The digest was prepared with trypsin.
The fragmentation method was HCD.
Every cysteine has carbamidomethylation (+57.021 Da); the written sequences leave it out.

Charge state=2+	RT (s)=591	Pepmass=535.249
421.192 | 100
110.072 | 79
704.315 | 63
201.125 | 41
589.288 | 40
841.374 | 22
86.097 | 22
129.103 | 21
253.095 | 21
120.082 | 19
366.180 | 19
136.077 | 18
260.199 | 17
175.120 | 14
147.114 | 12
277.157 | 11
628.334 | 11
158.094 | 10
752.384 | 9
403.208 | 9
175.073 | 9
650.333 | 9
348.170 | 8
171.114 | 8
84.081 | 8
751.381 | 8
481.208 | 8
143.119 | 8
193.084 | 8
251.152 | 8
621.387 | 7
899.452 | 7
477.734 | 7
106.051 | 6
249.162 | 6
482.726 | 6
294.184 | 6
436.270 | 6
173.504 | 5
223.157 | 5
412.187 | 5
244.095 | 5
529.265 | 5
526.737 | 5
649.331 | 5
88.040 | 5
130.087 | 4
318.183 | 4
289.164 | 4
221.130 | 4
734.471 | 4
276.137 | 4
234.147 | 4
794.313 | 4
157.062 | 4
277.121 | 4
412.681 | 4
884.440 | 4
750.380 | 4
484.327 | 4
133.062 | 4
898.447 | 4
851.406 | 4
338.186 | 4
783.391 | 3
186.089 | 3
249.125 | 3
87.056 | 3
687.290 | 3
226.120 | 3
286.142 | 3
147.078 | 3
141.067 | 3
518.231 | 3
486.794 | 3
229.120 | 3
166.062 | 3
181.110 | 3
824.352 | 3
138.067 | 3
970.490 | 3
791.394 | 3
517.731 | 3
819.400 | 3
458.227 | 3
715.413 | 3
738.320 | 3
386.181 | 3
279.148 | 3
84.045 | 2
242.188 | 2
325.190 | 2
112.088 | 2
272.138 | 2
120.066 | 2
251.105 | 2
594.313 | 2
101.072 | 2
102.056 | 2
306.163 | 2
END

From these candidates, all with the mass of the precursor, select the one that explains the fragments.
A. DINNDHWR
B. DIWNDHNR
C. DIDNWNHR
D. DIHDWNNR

D, namely DIHDWNNR. Match counts for b and y ions: 5 for A, 6 for B, 5 for C and 11 for D.

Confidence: high
Peak identities: 421.192 (y6(2+)), 110.072 (imm H), 704.315 (y5), 201.125 (a2), 589.288 (y4), 841.374 (y6), 86.097 (imm L/I), 253.095 (internal HD), 366.180 (b3), 175.120 (y1), 158.094 (y1-NH3), 403.208 (y3), 348.170 (b3-H2O), 481.208 (b4), 251.152 (internal IH), 477.734 (y7(2+)), 223.157 (internal IH-CO), 412.187 (y6-H2O(2+)), 526.737 (precursor-NH3(2+)), 88.040 (a1), 289.164 (y2), 412.681 (y6-NH3(2+)), 338.186 (a3), 87.056 (imm N), 687.290 (y5-NH3), 229.120 (b2), 824.352 (y6-NH3), 386.181 (y3-NH3), 112.088 (imm R-NH3), 272.138 (y2-NH3)
Apparently also in the isolation window: DKVDAVYSSS/2 at m/z 535.76, with 106.051 (y1), 193.084 (y2), 458.227 (b4), 529.265 (b5), 628.334 (b6), 791.394 (b7)